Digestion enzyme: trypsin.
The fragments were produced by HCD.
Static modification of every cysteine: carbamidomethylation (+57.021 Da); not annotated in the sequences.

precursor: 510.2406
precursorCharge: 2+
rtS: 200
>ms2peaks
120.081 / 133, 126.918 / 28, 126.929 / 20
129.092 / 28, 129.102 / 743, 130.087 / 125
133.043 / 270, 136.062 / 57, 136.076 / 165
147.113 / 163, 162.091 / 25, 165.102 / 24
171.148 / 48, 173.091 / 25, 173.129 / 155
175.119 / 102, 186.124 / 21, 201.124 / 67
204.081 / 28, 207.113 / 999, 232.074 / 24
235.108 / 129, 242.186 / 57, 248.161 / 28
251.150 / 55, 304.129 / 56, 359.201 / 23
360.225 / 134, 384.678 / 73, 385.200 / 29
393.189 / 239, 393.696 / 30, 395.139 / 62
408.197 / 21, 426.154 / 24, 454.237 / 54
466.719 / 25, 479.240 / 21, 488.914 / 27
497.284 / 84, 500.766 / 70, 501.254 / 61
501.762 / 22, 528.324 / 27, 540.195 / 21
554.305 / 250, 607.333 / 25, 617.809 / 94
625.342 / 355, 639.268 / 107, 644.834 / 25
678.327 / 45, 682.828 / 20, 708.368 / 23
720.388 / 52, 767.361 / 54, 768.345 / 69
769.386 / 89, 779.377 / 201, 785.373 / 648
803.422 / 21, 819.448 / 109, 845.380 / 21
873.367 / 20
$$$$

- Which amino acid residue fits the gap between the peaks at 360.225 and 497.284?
  Observed difference: 137.059. Matching residue: histidine (H). Residue mass: 137.059.

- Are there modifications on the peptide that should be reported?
  No modifications to list.

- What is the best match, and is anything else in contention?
  #1 SFCAGHGGVK (prob. 99%)

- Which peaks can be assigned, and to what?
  {"147.113": "y_1 +K", "360.225": "y_4 +GGV", "497.284": "y_5 +H", "554.305": "y_6 +G", "625.342": "y_7 +A", "785.373": "y_8 +C", "393.189": "y_8^2", "466.719": "y_9^2 +F", "235.108": "b_2 +SF", "395.139": "b_3 +C", "873.367": "b_9", "129.102": "y_1-H2O", "130.087": "y_1-NH3", "768.345": "y_8-NH3", "384.678": "y_8-NH3^2", "207.113": "a_2", "204.081": "internal CA-CO", "232.074": "internal CA", "426.154": "internal CAGH", "120.081": "imm F", "133.043": "imm C(cam)"}

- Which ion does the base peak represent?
  m/z 207.113 is due to a_2, that is, the first 2 residues (SF), charge 1+, minus CO.